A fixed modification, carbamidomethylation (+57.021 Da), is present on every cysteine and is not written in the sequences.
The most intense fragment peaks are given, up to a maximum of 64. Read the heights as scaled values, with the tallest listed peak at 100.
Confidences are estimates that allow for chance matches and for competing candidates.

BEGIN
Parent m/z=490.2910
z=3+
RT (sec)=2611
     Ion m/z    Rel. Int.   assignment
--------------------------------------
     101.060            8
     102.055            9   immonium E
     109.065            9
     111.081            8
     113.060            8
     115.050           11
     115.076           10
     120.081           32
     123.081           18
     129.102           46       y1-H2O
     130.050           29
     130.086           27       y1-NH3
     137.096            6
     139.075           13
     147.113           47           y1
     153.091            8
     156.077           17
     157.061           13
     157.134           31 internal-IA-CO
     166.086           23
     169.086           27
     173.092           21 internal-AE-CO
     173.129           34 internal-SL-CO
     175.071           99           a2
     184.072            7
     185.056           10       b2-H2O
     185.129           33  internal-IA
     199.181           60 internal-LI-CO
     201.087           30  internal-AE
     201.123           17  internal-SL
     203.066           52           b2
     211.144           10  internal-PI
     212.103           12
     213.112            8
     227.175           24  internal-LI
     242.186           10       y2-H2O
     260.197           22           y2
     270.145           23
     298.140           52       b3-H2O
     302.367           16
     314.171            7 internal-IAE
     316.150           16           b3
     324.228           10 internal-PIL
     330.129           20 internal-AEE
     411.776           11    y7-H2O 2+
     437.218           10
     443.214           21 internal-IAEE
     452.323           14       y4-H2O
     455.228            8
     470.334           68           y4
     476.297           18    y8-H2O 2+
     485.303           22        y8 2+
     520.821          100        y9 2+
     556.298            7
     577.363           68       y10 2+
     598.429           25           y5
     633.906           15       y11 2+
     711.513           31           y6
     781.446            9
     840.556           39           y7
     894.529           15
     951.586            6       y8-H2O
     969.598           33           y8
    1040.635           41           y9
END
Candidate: DSLIAEELKPILK
Estimated confidence: favoured
Lower-ranked matches: DSLIAEELKPLLK, outside chance
Leucine and isoleucine cannot be told apart here.
Precursor neutral mass: 1467.851 Da

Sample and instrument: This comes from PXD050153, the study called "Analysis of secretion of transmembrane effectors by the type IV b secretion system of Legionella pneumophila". Species sampled: Legionella pneumophila. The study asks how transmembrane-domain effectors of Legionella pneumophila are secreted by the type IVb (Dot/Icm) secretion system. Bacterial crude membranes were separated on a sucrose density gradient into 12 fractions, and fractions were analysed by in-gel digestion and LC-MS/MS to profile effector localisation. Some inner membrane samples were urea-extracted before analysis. The peptides result from digestion with trypsin. Instrument: Q Exactive, HCD.